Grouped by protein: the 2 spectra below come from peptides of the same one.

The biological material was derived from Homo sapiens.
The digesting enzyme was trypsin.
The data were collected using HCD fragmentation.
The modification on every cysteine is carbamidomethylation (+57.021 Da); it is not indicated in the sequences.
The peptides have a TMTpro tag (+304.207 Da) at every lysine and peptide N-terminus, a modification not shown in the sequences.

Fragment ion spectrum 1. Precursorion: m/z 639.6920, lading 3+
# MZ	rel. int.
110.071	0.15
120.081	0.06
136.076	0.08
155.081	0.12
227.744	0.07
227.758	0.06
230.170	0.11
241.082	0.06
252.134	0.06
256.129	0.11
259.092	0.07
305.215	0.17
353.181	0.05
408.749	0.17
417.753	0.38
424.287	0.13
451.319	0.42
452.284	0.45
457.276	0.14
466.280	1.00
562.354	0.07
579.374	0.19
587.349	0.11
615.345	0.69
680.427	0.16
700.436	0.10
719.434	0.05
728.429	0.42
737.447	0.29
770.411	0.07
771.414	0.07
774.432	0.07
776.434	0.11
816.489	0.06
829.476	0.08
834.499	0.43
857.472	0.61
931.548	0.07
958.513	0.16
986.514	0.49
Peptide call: FYLEEPPGTQK
Reliability: 0.99
Other candidates: n/a
Ions assigned: 451.319 [y_1]; 579.374 [y_2]; 680.427 [y_3]; 737.447 [y_4]; 834.499 [y_5]; 417.753 [y_5^2]; 931.548 [y_6]; 466.280 [y_6^2]; 452.284 [b_1]; 615.345 [b_2]; 728.429 [b_3]; 857.472 [b_4]; 986.514 [b_5]; 562.354 [y_2-NH3]; 719.434 [y_4-H2O]; 816.489 [y_5-H2O]; 408.749 [y_5-H2O^2]; 457.276 [y_6-H2O^2]; 424.287 [a_1]; 587.349 [a_2]; 700.436 [a_3]; 829.476 [a_4]; 958.513 [a_5]; 155.081 [internal-PG]; 241.082 [internal-EE-H2O]; 252.134 [internal-PPG]; 256.129 [internal-PGT]; 259.092 [internal-EE]; 353.181 [internal-PPGT]; 120.081 [imm F]; 136.076 [imm Y]; 305.215 [intact tag]

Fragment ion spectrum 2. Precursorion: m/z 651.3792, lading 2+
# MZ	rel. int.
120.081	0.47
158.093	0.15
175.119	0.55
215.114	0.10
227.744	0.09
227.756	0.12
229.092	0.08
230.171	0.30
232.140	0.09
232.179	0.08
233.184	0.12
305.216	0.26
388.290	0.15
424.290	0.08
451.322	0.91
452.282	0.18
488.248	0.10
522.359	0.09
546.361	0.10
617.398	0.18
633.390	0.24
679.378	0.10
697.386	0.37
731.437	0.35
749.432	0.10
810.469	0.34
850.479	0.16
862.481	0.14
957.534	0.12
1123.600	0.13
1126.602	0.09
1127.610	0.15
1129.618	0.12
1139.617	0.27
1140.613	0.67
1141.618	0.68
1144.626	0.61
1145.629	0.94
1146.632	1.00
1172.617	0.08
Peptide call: FTGSIFIGR
Reliability: 0.99
Other candidates: n/a
Ions assigned: 175.119 [y_1]; 232.140 [y_2]; 749.432 [y_7]; 850.479 [y_8]; 452.282 [b_1]; 697.386 [b_4]; 810.469 [b_5]; 957.534 [b_6]; 158.093 [y_1-NH3]; 215.114 [y_2-NH3]; 679.378 [b_4-H2O]; 424.290 [a_1]; 120.081 [imm F]; 305.216 [intact tag]

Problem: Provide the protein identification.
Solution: 5'-3' exoribonuclease 1 (XRN1, Q8IZH2).